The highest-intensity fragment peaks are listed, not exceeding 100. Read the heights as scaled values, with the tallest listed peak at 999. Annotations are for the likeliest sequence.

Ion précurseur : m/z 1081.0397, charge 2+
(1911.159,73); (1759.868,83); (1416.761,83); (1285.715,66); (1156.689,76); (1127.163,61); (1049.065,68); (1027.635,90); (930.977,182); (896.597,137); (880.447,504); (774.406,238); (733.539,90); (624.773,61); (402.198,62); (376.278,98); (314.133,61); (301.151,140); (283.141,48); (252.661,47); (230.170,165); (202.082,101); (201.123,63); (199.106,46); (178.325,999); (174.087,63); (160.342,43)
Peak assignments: 376.278 y1 +K(+229.16), 733.539 y2 +K(+229.16), 896.597 y3 +Y, 1027.635 y4 +M, 1156.689 y5 +E, 1285.715 y6 +E, 1416.761 y7 +M, 774.406 y8²⁺ +M, 1759.868 y10 +PD, 880.447 y10²⁺, 930.977 y11²⁺ +T, 202.082 b2 +NS, 301.151 b3 +V, 402.198 b4 +T, 283.141 b3-H2O, 174.087 a2, 199.106 internal TP, 201.123 internal VT, 314.133 internal TPD, 230.170 tag ion
Interpretation: NSVTPDMMEEMYK(+229.16)K(+229.16)
Certainty: 0.99
Modified residues: a TMT 6/10/11-plex tag on K13 and a TMT 6/10/11-plex tag on K14
Explained intensity: 64%
Cleavages seen: 11 of 13
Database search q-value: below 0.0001
Protein's organism: Homo sapiens
Neutral mass: 2160.065 Da

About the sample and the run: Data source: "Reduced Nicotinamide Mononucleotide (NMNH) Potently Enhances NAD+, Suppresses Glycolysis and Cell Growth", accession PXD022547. Species sampled: Homo sapiens. The sample: material: cultured cells. The proteins had been digested by trypsin. Instrument: Orbitrap Fusion Lumos (fragmentation by HCD).